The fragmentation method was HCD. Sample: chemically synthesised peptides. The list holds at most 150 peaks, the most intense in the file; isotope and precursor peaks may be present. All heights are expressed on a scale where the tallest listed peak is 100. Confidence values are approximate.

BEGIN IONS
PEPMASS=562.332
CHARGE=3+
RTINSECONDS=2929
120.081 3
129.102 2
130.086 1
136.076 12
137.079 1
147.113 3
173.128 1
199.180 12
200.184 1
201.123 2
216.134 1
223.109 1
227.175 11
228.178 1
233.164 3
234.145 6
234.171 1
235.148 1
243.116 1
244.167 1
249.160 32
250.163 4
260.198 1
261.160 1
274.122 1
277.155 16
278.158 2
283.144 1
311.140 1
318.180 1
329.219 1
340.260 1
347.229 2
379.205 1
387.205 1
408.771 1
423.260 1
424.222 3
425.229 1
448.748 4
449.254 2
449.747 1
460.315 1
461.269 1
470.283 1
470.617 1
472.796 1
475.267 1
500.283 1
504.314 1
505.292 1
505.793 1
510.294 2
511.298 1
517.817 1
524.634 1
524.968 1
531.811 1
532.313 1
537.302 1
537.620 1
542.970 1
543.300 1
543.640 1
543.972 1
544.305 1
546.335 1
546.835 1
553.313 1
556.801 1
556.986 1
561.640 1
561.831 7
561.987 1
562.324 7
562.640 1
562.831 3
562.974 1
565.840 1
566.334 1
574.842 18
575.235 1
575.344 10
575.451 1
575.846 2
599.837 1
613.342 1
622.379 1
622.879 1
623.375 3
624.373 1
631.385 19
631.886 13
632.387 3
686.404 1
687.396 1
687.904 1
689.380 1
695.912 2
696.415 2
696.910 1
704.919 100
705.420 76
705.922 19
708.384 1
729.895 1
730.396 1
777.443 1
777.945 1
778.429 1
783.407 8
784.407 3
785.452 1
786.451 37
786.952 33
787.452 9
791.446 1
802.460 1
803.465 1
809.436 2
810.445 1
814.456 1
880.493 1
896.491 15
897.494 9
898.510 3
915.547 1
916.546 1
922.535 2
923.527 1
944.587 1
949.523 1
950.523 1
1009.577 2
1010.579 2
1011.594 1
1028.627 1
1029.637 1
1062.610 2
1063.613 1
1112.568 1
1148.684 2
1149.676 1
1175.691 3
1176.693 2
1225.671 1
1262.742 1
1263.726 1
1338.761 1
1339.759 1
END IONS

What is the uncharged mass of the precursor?
The expression (m/z − 1.00728) × 3 evaluates to 1683.974 Da.

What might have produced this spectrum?
IYFIGFQRSILLSK
Confidence: 0.99
Other possibilities: nothing close

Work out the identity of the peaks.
{"147.11": "y1", "234.15": "y2", "347.23": "y3", "460.32": "y4", "408.77": "y7++", "944.59": "y8", "472.80": "y8++", "546.34": "y9++", "1148.68": "y10", "574.84": "y10++", "631.39": "y11++", "704.92": "y12++", "470.28": "y12+++", "786.45": "y13++", "524.63": "y13+++", "277.16": "b2", "424.22": "b3", "537.30": "b4", "556.80": "b9++", "1225.67": "b10", "613.34": "b10++", "1338.76": "b11", "129.10": "y1-H2O", "130.09": "y1-NH3", "216.13": "y2-H2O", "329.22": "y3-H2O", "565.84": "y10-H2O++", "566.33": "y10-NH3++", "622.38": "y11-H2O++", "695.91": "y12-H2O++", "777.44": "y13-H2O++", "249.16": "a2", "173.13": "SI-CO internal", "199.18": "IL-CO internal", "201.12": "SI internal", "227.18": "IL internal", "233.16": "FI-CO internal", "261.16": "FI internal", "283.14": "YF-CO internal", "311.14": "YF internal", "318.18": "FIG internal", "340.26": "ILL internal", "120.08": "F immonium", "136.08": "Y immonium", "137.08": "Y immonium M+1", "200.18": "IL-CO internal M+1", "228.18": "IL internal M+1", "235.15": "y2 M+1", "250.16": "a2 M+1", "278.16": "b2 M+1", "425.23": "b3 M+1", "470.62": "y12+++ M+1", "524.97": "y13+++ M+1", "546.84": "y9++ M+1", "575.34": "y10++ M+1", "575.85": "y10++ M+2", "622.88": "y11-H2O++ M+1", "631.89": "y11++ M+1", "632.39": "y11++ M+2", "696.42": "y12-H2O++ M+1", "696.91": "y12-H2O++ M+2", "705.42": "y12++ M+1", "705.92": "y12++ M+2", "777.95": "y13-H2O++ M+1", "786.95": "y13++ M+1", "787.45": "y13++ M+2", "1339.76": "b11 M+1"}